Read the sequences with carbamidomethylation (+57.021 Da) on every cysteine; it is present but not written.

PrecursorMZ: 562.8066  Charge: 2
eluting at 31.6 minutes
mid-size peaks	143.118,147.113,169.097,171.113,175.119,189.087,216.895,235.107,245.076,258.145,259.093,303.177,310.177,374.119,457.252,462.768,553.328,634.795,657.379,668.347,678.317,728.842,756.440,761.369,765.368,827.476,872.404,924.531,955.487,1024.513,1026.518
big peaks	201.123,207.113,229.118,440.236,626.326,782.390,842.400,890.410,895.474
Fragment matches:
  175.119 y1 +R
  457.252 y4 +ANP
  756.440 y7 +VTV
  827.476 y8 +A
  924.531 y9 +P
  462.768 y9^2
ID: AEPAVTVANPR (confidence 90%)
Formula: C48H81N15O16; Precursor mass error: +0.1 ppm; Cleavages seen: 5 of 10; From protein: Reticulon (RTN4, F1N405); Organism: Bos taurus; Neutral mass: 1123.599 Da; Order not fixed by the main ion series: A1-E2, V5-V7, A8-P10
Likely co-fragmented peptide: VETSDEEINDLHQR (3+), giving b2 229.118, y2 303.177, y3 440.236, y5 668.347, y6 782.390, y7 895.474

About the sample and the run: Derived from Bos taurus. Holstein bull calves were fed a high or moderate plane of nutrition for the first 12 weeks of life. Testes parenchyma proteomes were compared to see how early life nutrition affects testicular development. The sample: material: testes parenchyma. The digest was prepared with trypsin. These are HCD spectra acquired on Q Exactive.